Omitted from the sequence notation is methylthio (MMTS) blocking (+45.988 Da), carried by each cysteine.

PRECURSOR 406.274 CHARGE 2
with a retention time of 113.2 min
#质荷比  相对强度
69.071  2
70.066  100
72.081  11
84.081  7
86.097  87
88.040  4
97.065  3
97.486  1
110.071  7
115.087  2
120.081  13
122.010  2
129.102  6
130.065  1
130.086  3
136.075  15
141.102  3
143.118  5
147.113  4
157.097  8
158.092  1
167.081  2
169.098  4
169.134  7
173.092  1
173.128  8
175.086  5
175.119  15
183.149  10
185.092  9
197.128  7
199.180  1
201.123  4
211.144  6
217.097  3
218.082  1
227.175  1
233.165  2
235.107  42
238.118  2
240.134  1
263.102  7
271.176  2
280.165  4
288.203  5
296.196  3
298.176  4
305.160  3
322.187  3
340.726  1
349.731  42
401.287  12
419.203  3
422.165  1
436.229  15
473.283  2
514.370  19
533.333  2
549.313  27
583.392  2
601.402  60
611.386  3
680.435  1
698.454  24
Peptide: IPSILLR
Assignment confidence: 65%
Alternative assignments: LPSLLLR [35%]
Neutral mass: 810.533 Da
Ion assignments for the first candidate:
- 175.119: y1
- 288.203: y2
- 401.287: y3
- 514.370: y4
- 601.402: y5
- 698.454: y6
- 349.731: y6++
- 211.144: b2
- 298.176: b3
- 158.092: y1-NH3
- 271.176: y2-NH3
- 583.392: y5-H2O
- 340.726: y6-H2O++
- 280.165: b3-H2O
- 183.149: a2
- 157.097: int(PS-CO)
- 167.081: int(PS-H2O)
- 173.128: int(SI-CO)
- 185.092: int(PS)
- 199.180: int(IL-CO)
- 201.123: int(SI)
- 227.175: int(IL)
- 70.066: imm(P)
- 86.097: imm(L/I)

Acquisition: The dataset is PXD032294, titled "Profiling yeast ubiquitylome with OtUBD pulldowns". This one is from Saccharomyces cerevisiae. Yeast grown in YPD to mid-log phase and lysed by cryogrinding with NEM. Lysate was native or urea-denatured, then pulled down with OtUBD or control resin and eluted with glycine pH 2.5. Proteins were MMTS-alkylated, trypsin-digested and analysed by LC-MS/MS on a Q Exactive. Proteins were subjected to digestion with trypsin. For these measurements the instrument was Q Exactive.